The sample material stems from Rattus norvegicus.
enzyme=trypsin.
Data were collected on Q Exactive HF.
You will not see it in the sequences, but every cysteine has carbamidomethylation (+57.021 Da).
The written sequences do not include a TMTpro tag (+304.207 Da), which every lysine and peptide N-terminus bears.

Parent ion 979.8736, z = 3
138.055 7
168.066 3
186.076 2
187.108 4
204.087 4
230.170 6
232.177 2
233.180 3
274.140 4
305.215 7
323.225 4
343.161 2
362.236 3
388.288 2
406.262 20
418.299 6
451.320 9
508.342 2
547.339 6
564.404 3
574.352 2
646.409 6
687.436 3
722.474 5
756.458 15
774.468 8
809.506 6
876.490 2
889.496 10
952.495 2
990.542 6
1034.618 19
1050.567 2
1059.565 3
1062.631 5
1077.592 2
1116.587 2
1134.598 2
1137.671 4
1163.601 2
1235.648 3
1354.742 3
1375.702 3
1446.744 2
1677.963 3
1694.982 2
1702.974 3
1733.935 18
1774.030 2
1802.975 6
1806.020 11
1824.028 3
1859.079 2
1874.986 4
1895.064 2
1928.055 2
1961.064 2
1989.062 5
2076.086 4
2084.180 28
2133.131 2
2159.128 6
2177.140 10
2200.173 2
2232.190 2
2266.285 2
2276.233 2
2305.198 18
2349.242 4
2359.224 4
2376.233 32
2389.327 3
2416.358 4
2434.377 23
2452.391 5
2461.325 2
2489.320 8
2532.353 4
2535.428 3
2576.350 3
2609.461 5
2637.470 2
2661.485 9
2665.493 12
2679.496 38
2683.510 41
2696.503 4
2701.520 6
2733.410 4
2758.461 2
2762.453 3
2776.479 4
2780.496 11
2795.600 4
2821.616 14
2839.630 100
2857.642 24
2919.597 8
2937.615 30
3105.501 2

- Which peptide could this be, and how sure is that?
  TPALS[Phospho]PQRPLTTQQPQSGTLK
Certainty: 0.98
Not ruled out: nothing close

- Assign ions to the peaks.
  305.215 whole tag
406.262 b1
451.320 y1
564.404 y2
574.352 b3
687.436 b4
722.474 y4
756.458 b5-H3PO4
809.506 y5
952.495 b14(2+)
1034.618 y7
1137.671 b8-H3PO4
1235.648 b8
1677.963 b13-H3PO4
1702.974 y13
1806.020 b14-H3PO4
1859.079 y14
2084.180 y16
2266.285 y18-H3PO4
2276.233 b19-H3PO4
2389.327 b20-H3PO4
2434.377 y20-H3PO4
2532.353 y20
2937.615 precursor